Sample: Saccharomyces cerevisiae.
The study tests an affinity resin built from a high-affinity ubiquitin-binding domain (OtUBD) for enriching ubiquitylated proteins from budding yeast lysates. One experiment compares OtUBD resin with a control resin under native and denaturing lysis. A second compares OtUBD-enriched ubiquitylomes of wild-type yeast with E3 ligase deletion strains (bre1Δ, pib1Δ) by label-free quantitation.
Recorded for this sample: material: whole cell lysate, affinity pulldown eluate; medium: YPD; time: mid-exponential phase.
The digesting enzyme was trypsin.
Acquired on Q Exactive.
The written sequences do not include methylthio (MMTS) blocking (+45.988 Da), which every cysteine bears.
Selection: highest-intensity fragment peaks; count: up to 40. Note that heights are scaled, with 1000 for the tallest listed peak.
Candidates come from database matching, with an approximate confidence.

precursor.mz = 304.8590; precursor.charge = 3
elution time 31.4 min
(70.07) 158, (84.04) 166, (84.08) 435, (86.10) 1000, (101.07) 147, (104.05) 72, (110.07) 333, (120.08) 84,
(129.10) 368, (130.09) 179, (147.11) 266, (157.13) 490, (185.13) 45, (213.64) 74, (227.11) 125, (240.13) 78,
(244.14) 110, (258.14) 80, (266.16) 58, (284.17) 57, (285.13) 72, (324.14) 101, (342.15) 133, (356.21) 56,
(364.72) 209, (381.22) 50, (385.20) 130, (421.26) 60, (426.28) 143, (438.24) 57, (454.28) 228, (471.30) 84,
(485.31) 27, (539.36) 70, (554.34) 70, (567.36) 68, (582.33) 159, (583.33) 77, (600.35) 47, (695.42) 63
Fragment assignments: y1 147.11 | y4 485.31 | y6++ 364.72 | y7++ 421.26 | b2 185.13 | y1-H2O 129.10 | y1-NH3 130.09 | y2-NH3 258.14 | y6-NH3++ 356.21 | a2 157.13 | internal SR 244.14 | internal LSRP 454.28 | immonium P 70.07 | immonium Q-NH3 84.04 | immonium K-NH3 84.08 | immonium L/I 86.10 | immonium Q 101.07
Peptide: ALSRPIQK
Match confidence: 99%
Modified residues: none | Monoisotopic mass: 911.5553 Da | Precursor mass error: -0.1 ppm | Taxon: Saccharomyces cerevisiae